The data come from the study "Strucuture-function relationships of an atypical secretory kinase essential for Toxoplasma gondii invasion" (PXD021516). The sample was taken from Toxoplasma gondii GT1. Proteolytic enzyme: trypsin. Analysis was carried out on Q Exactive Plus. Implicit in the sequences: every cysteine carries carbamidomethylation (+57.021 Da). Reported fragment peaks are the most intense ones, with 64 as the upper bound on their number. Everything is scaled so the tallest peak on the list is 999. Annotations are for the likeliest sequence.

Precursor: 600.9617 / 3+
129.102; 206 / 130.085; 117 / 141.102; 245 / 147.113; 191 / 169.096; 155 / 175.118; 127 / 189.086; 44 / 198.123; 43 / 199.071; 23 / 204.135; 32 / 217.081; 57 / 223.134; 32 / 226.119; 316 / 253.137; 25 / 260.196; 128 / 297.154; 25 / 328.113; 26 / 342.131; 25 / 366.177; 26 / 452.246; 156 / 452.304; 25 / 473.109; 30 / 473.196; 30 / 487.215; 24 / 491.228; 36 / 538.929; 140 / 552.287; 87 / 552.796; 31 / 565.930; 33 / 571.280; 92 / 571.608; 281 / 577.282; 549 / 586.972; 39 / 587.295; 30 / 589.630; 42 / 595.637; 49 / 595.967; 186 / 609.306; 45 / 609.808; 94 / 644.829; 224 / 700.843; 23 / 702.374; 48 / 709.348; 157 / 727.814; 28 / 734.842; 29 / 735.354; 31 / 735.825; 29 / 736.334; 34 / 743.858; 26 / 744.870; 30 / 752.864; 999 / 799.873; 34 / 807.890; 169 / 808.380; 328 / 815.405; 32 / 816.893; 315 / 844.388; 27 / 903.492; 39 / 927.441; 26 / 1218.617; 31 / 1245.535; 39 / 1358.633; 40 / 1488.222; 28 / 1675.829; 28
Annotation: y1-H2O (129.102) | y1-NH3 (130.085) | a2 (141.102) | y1 (147.113) | b2 (169.096) | int SE-CO (189.086) | int PQ-CO (198.123) | int SE-H2O (199.071) | int SE (217.081) | int PQ (226.119) | y2 (260.196) | b3 (297.154) | b4-H2O (366.177) | y7++ (452.246) | y9++ (552.287) | y15+++ (577.282) | y10++ (609.306) | y11++ (644.829) | y12-NH3++ (700.843) | y12++ (709.348) | y13-H2O++ (743.858) | y13++ (752.864) | y14-H2O++ (807.890) | y14-NH3++ (808.380) | y14++ (816.893) | y7 (903.492)
Proposed sequence: APQSEANAETREEQLK [99%]
Molecular formula: C73H121N23O30; Mass error: -0.9 ppm; Intensity explained: 71%; Bonds covered: 10 of 15